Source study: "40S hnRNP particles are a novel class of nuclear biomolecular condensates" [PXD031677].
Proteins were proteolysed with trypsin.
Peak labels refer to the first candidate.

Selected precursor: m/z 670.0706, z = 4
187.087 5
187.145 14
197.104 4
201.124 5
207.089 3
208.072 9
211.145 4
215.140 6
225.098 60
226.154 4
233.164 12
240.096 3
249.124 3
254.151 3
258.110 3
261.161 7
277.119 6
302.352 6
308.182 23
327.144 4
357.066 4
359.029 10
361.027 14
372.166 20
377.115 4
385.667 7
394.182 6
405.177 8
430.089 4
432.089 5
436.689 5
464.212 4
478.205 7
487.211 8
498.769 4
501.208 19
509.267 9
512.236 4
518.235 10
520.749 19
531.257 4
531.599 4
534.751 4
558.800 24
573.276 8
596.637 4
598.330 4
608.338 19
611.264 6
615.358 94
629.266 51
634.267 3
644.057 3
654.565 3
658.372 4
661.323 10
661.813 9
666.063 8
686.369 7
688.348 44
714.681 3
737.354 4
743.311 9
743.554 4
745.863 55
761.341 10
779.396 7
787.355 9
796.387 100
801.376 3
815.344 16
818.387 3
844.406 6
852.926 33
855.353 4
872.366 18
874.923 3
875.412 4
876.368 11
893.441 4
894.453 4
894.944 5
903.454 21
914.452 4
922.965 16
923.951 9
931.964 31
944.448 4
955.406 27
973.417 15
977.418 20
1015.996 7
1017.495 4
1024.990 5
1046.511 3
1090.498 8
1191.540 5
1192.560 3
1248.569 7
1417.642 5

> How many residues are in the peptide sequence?
22 residues.

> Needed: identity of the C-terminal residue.
Residue: arginine (R).

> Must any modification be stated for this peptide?
Yes. Present: carbamidomethylation on C12.

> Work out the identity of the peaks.
615.358 [y_5], 308.182 [y_5^2+], 509.267 [y_8^2+], 558.800 [y_9^2+], 608.338 [y_10^2+], 688.348 [y_11^2+], 745.863 [y_12^2+], 796.387 [y_13^2+], 531.257 [y_13^3+], 852.926 [y_14^2+], 903.454 [y_15^2+], 931.964 [y_16^2+], 818.387 [y_20^3+], 225.098 [b_2], 372.166 [b_3], 501.208 [b_4], 629.266 [b_5], 815.344 [b_6], 872.366 [b_7], 436.689 [b_7^2+], 973.417 [b_8], 487.211 [b_8^2+], 598.330 [y_5-17], 737.354 [y_12-17^2+], 844.406 [y_14-17^2+], 894.453 [y_15-18^2+], 894.944 [y_15-17^2+], 922.965 [y_16-18^2+], 1015.996 [y_17-18^2+], 207.089 [b_2-18], 955.406 [b_8-18], 478.205 [b_8-18^2+], 534.751 [b_9-18^2+], 197.104 [a_2], 787.355 [a_6], 187.145 [int(TL-28)], 215.140 [int(TL)], 240.096 [int(EQ-18)], 249.124 [int(FE-28)], 258.110 [int(EQ)], 277.119 [int(FE)], 377.115 [int(TDC(+57.02))], 405.177 [int(FEQ)]

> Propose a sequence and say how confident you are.
- SHFEQWGTLTDC(+57.02)VVMRDPNTKR (firm)

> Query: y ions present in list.
y5, y8, y9, y10, y11, y12, y13, y14, y15, y16 and y20.

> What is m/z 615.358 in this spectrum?
It is y_5 at m/z 615.358: the last 5 residues (PNTKR), charge 1+.

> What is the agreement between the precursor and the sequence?
Theory gives m/z 670.0707; the error is then -0.1 ppm.